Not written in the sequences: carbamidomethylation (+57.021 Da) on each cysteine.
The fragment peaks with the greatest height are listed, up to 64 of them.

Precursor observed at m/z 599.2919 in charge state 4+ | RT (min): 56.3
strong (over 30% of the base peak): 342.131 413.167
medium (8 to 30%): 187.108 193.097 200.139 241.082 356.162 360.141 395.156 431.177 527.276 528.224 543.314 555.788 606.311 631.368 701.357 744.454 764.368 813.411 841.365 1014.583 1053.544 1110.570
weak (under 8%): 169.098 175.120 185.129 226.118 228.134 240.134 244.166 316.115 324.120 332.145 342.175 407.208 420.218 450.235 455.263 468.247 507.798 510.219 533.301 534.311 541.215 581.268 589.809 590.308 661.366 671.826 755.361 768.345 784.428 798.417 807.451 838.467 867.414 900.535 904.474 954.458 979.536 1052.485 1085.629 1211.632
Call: NISMHNAVGGAMTGPGTHQLSSAR, probability 0.99
Mods: none
Formula: C97H160N34O33S2
Calculated mass: 2393.1328 Da
Share of listed intensity explained: 23%
Bonds covered: 13 of 23
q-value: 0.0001
From protein: Cyclic AMP-responsive element-binding protein 5 (CREB5, Q02930)
Fragment assignments: {"175.120": "y1 +R", "420.218": "y4 +SSA", "533.301": "y5 +L", "661.366": "y6 +Q", "798.417": "y7 +H", "450.235": "y8^2 +T", "1053.544": "y10 +PG", "527.276": "y10^2", "1110.570": "y11 +G", "555.788": "y11^2", "1211.632": "y12 +T", "606.311": "y12^2", "671.826": "y13^2 +M", "764.368": "y16^2 +GGA", "228.134": "b2 +NI", "768.345": "b7", "867.414": "b8 +V", "1052.485": "b11 +GGA", "755.361": "y16-H2O^2", "200.139": "a2", "342.175": "int(NAVG)"}

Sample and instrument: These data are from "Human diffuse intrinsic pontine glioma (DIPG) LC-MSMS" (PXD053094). Taxonomy: Homo sapiens. Protein digestion was performed with trypsin. These are HCD spectra acquired on Q Exactive HF.